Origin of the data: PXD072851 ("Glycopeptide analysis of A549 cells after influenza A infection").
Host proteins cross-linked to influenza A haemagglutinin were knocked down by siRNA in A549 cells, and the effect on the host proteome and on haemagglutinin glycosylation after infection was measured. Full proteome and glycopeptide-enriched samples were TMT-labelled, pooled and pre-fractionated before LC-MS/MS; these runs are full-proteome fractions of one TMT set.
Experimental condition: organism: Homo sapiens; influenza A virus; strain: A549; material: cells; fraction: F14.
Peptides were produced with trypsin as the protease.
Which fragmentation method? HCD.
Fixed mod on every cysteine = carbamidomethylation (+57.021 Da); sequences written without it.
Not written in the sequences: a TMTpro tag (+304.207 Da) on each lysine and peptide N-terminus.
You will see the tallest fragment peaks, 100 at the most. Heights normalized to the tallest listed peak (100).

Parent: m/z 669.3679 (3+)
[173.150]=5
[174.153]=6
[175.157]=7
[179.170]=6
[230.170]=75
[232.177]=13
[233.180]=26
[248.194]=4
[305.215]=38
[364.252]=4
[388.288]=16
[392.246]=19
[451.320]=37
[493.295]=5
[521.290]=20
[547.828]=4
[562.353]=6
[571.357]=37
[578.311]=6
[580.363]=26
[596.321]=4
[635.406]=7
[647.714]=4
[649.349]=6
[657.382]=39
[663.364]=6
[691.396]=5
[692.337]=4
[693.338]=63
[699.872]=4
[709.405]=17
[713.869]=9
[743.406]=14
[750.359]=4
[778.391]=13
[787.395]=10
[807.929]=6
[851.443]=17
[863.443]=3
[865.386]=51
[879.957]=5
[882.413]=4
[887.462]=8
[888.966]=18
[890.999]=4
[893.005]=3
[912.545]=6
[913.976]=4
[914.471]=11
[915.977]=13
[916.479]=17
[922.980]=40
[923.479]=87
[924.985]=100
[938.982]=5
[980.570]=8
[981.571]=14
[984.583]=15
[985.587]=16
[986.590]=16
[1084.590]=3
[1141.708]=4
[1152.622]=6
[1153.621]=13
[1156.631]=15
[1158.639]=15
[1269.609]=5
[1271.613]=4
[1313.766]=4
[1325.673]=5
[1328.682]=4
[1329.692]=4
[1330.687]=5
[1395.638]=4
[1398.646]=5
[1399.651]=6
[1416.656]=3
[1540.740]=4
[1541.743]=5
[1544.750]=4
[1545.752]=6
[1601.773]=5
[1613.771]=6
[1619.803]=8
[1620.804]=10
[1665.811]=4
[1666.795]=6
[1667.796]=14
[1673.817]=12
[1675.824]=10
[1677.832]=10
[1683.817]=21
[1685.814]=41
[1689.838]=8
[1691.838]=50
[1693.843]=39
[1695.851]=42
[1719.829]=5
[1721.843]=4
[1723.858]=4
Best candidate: SEGDGDKEEK
Confidence in the match: 0.99
Mods: only the fixed ones
Calculated mass: 2005.0785 Da
Precursor error: +1.7 ppm
Source protein: Serrate RNA effector molecule homolog (SRRT, Q9BXP5)
Protein positions: 328-337
Observed mass: 2005.082 Da
Fragment ions: cleaved tag = 305.215, a1 = 364.252, b1 = 392.246, y1 = 451.320, a2 = 493.295, b2 = 521.290, y2-18 = 562.353, y4^2 = 571.357, b3 = 578.311, y2 = 580.363, b7^2 = 649.349, y6^2 = 657.382, prec-18^3 = 663.364, y3-18 = 691.396, b4 = 693.338, y3 = 709.405, b8^2 = 713.869, y8^2 = 743.406, b5 = 750.359, b9^2 = 778.391, y9^2 = 807.929, b6 = 865.386, y4 = 1141.708, y6 = 1313.766